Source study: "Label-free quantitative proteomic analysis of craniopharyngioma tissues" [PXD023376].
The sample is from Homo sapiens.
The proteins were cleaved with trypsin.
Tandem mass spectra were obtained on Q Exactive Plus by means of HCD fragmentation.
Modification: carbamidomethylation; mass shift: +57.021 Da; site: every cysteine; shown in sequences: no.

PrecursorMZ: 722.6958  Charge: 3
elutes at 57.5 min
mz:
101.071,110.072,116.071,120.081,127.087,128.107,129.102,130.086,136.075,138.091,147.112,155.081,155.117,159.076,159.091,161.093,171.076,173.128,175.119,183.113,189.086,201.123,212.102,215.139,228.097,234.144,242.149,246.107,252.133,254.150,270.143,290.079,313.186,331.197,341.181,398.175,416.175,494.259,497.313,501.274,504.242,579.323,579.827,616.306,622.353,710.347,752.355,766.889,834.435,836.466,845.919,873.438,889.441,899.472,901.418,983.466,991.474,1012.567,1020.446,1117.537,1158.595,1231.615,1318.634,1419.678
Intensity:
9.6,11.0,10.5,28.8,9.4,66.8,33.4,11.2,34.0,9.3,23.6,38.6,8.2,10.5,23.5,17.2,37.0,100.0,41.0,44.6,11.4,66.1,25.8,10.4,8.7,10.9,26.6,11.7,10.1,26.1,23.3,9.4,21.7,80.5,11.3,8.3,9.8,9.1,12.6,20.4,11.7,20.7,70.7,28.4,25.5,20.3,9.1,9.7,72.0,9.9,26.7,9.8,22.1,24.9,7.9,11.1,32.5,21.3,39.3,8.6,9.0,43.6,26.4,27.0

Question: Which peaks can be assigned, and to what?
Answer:
y1-H2O 129.102
y1-NH3 130.086
immonium Y 136.075
y1 147.112
int(GT) 159.076
immonium W 159.091
int(TS-CO) 161.093
int(TS-H2O) 171.076
a2 173.128
b2-H2O 183.113
int(TS) 189.086
b2 201.123
int(PN) 212.102
int(TI) 215.139
int(TSG-H2O) 228.097
y2 234.144
int(TSG) 246.107
b3-H2O 270.143
y3-H2O 313.186
y3 331.197
int(PDK) 341.181
y4 494.259
int(PDKY) 504.242
y10++ 616.306
y5 622.353
y12++ 710.347
y13++ 766.889
y7 834.435
y15++ 845.919
y16++ 889.441
y9-NH3 1117.537
y10 1231.615
y11 1318.634
y12 1419.678

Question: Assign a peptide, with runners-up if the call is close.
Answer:
1. VTSTSGTITSPNWPDKYPSK: 99%